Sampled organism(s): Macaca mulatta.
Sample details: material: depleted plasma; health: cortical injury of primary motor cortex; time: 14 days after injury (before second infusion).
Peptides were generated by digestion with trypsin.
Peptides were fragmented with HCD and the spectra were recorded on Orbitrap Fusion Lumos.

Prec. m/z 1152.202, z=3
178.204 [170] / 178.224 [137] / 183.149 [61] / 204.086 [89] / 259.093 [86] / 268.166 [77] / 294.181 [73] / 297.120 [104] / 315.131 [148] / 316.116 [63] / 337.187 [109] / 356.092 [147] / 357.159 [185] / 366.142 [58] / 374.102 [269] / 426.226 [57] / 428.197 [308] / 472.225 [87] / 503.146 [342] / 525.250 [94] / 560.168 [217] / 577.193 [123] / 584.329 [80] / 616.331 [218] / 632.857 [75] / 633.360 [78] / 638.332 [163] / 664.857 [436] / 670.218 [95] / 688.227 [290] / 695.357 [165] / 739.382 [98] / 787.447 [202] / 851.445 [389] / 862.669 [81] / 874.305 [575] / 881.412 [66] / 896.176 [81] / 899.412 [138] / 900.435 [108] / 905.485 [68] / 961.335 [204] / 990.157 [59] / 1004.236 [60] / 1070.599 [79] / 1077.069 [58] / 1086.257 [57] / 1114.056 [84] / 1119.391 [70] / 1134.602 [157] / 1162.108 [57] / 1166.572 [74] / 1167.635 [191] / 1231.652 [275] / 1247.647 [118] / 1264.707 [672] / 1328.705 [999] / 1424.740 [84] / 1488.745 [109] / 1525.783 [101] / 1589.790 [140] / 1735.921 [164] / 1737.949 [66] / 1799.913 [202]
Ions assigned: y7+ 851.445 | y7++ 426.226 | y10+ 1134.602 | y11+ 1231.652 | y11++ 616.331 | y12+ 1328.705 | y12++ 664.857 | y13+ 1488.745 | y14+ 1589.790 | y16+ 1799.913 | y20++ 1114.056 | y23++ 1247.647 | b3+ 374.102 | b4+ 503.146 | b5+ 560.168 | b6+ 688.227 | b7+ 874.305 | b8+ 961.335 | y7-CH4SO+ 787.447 | y10-CH4SO+ 1070.599 | y11-CH4SO++ 584.329 | y12-CH4SO+ 1264.707 | y12-CH4SO++ 632.857 | y13-CH4SO+ 1424.740 | y14-CH4SO+ 1525.783 | y16-CH4SO+ 1735.921 | b3-H2O+ 356.092 | b6-H2O+ 670.218 | int EE 259.093 | int PGI 268.166 | int EGQ-H2O 297.120 | int EGQ 315.131 | int EEG 316.116 | int PVC(cam) 357.159 | int WSPG 428.197 | int PITC(cam) 472.225 | int PVC(cam)AP 525.250 | int PVC(cam)API 638.332 | y12-CH4SO++ isotope 633.360
Possible identities: {"C(pyrocam)TEEGQWSPGIPVC(cam)APITC(cam)PPPSVPM(ox)FATLR": 0.35}
Precursor neutral mass: 3453.584 Da